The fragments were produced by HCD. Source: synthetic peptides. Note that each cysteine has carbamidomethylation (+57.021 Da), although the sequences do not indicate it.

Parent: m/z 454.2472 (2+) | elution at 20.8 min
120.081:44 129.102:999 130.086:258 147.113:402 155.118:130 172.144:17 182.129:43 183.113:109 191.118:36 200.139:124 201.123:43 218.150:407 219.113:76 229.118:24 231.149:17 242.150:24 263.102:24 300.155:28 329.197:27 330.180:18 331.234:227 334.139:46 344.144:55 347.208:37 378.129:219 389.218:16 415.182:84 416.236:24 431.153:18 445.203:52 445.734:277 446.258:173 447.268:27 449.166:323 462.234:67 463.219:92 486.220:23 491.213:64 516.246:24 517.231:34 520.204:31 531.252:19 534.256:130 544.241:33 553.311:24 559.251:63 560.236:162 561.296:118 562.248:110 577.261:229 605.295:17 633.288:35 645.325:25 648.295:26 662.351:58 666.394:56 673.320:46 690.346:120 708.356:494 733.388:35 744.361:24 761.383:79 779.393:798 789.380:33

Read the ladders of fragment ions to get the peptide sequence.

The precursor has m/z 454.2472 and charge 2+, which gives a neutral mass of 906.480 Da.

With water plus a proton (19.018) as the starting point, the y ladder from the C-terminus reads:
y1 147.113: +128.095 = K
y2 218.150: +71.037 = A
y3 331.234: +113.084 = L/I
y4 446.258: +115.024 = D
y6 708.356: +262.098 = tentatively D + F, or M + M, order unknown
y7 779.393: +71.037 = A
From the final y ion to the full peptide (MH+): 128.09 = K

Reading the b ions from the N-terminus, with a proton (1.007) as the start:
b2 200.139: +199.132 = tentatively A + K, order unknown
b3 347.208: +147.069 = F
b4 462.234: +115.026 = D
b5 577.261: +115.027 = D
b6 690.346: +113.085 = L/I
b7 761.383: +71.037 = A
Taking water and the last b ion from MH+ leaves 128.09 = K

KAFDDIAK, calculated mass 906.481 Da, is the peptide that was matched. Telling L from I takes more than these masses.

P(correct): 0.99
Ions assigned: 147.113 = y1; 218.150 = y2; 331.234 = y3; 446.258 = y4; 708.356 = y6; 779.393 = y7; 200.139 = b2; 347.208 = b3; 462.234 = b4; 577.261 = b5; 690.346 = b6; 761.383 = b7; 129.102 = y1-H2O; 130.086 = y1-NH3; 201.123 = y2-NH3; 182.129 = b2-H2O; 183.113 = b2-NH3; 329.197 = b3-H2O; 330.180 = b3-NH3; 445.203 = b4-NH3; 559.251 = b5-H2O; 560.236 = b5-NH3; 673.320 = b6-NH3; 744.361 = b7-NH3; 172.144 = a2; 662.351 = a6; 733.388 = a7; 445.734 = parent-NH3^2; 191.118 = internal AF-CO; 219.113 = internal AF; 229.118 = internal DI; 263.102 = internal FD; 300.155 = internal DIA; 334.139 = internal AFD; 344.144 = internal DDI; 378.129 = internal FDD; 415.182 = internal DDIA; 449.166 = internal AFDD; 491.213 = internal FDDI; 120.081 = immonium F